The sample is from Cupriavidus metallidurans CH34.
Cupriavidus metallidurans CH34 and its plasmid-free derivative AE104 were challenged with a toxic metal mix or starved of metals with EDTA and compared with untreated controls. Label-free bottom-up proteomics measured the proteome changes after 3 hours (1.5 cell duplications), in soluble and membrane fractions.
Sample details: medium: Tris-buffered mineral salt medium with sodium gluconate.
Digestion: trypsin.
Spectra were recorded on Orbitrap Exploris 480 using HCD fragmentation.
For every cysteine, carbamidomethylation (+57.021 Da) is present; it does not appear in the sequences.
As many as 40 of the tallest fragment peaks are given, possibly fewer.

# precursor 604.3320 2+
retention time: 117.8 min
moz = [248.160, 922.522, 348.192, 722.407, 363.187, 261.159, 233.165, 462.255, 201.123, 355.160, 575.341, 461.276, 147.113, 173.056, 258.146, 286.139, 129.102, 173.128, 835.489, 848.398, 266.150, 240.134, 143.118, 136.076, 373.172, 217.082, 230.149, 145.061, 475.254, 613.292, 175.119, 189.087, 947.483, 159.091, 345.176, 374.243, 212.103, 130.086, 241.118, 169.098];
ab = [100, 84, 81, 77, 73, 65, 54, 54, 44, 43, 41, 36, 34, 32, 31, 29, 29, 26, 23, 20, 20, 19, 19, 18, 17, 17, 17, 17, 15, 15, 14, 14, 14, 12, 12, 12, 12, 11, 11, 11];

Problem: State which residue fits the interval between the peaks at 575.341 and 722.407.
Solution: Difference 147.066, in line with phenylalanine (F) (residue mass 147.068).

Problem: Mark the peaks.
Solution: 129.102 (y1-18), 130.086 (y1-17), 145.061 (a2), 147.113 (y1), 173.056 (b2), 173.128 (internal IS-28), 189.087 (internal DT-28), 201.123 (internal IS), 217.082 (internal DT), 230.149 (y2-18), 233.165 (internal LF-28), 248.160 (y2), 258.146 (a3), 261.159 (internal LF), 286.139 (b3), 345.176 (y3-18), 348.192 (internal SLF), 355.160 (b4-18), 363.187 (y3), 373.172 (b4), 374.243 (internal LFL), 461.276 (internal ISLF), 462.255 (y4), 475.254 (internal FLVD), 575.341 (y5), 722.407 (y6), 835.489 (y7), 922.522 (y8)

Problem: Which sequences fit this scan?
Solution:
#1 DGISLFLVDTK, 99%

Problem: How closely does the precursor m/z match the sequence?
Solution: The theoretical m/z is 604.3321, which gives an error of -0.1 ppm.